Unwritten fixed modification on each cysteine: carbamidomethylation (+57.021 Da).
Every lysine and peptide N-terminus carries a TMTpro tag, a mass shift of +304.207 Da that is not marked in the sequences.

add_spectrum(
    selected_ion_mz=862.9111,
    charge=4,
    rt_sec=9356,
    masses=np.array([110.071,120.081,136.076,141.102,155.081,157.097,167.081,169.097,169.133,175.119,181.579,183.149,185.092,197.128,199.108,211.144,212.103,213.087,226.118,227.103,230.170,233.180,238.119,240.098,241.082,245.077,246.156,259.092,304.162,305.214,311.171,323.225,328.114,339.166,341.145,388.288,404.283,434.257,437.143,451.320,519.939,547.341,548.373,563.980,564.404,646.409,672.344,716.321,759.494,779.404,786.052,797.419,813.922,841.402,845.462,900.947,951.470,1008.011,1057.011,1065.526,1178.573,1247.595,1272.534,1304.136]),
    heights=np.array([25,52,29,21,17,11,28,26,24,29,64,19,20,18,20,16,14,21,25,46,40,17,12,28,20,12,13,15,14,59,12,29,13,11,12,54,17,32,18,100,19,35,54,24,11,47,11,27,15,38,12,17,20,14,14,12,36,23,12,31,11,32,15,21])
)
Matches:
#1 ELVLS[Phospho]S[Phospho]PEDLTQDFEEMKREER (confidence 0.99)
Modifications: phosphorylation on S5 and phosphorylation on S6 | Formula: C129[13C]14H234N32[15N]4O55P2S | Matched intensity: 31% | Bond coverage: 12 of 21 | From protein: Microtubule-associated protein 1A (MAP1A, P78559) | Location: 522-543 | Taxon: Homo sapiens | Order not shown by the fragments: P7-E8, Q12-D13, F14-E20
Ion assignments: {"120.08": "immonium F", "175.12": "y1", "304.16": "y2", "305.21": "tag ion", "434.26": "b1", "519.94": "y9+++", "547.34": "b2", "646.41": "b3", "672.34": "y13+++", "759.49": "b4", "779.40": "y9++", "786.05": "y16+++", "900.95": "y11++", "951.47": "y12++", "1008.01": "y13++", "1057.01": "y14-NH3++", "1065.53": "y14++", "1178.57": "y16++"}

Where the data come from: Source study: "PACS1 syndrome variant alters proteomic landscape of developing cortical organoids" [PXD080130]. The sample comes from Homo sapiens. The sample: material: cortical organoids. The enzyme used for digestion was trypsin. Instrument used: Orbitrap Fusion Lumos. Fragmentation used: HCD.